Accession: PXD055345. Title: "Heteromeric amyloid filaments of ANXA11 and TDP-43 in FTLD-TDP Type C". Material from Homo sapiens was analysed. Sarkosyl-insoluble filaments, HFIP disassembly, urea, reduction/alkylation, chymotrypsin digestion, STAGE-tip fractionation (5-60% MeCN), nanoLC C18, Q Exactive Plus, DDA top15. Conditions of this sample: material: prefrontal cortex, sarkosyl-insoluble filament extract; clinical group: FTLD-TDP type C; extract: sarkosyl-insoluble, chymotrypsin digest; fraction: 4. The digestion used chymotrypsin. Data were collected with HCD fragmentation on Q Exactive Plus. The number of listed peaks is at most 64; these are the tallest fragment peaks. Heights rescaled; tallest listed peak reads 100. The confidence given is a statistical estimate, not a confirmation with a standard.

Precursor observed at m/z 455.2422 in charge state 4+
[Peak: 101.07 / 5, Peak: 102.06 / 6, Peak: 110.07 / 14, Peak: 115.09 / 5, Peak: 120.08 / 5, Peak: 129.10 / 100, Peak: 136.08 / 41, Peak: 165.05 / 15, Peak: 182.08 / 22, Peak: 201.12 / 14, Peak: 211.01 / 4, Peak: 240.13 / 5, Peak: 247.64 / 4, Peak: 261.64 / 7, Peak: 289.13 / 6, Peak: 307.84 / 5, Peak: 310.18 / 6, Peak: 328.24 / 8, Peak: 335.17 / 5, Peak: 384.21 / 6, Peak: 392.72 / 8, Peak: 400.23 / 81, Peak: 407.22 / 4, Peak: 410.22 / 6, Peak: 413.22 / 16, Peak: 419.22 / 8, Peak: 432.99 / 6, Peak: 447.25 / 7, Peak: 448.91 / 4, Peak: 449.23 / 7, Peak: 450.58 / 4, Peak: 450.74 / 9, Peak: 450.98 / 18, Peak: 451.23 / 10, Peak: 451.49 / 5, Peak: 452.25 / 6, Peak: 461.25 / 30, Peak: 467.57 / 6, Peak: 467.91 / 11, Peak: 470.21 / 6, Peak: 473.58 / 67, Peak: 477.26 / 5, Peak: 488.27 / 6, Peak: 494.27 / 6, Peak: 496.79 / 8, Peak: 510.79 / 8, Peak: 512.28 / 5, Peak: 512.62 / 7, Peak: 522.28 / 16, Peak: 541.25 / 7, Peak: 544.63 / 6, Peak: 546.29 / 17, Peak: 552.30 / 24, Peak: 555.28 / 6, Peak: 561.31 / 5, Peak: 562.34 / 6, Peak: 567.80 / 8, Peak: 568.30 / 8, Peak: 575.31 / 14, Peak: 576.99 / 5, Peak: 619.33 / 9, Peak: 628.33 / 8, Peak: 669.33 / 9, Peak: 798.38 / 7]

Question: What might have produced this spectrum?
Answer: RKDLRDHVEKAC(cam)KY 0.99

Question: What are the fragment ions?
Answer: 400.23 [b(3)] | 473.58 [y(11)+++] | 136.08 [imm. Y] | 461.25 [b(7)++] | 182.08 [y(1)] | 450.98 [p-NH3++++] | 546.29 [b(13)+++] | 522.28 [int. LRDH] | 575.31 [b(9)++] | 110.07 [imm. H] | 451.23 [p-NH3++++ M+1] | 669.33 [y(5)] | 450.74 [p-H2O++++] | 392.72 [b(6)++] | 510.79 [b(8)++] | 541.25 [y(4)] | 449.23 [y(7)++] | 798.38 [y(6)] | 452.25 [b(7)-H2O++] | 310.18 [y(2)] | 384.21 [b(6)-NH3++] | 289.13 [int. C(cam)K] | 102.06 [imm. E] | 470.21 [y(3)] | 307.84 [b(7)+++] | 335.17 [y(5)++]

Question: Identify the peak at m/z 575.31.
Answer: Identity of m/z 575.31: b(9)++ - the first 9 residues (RKDLRDHVE), charge 2+.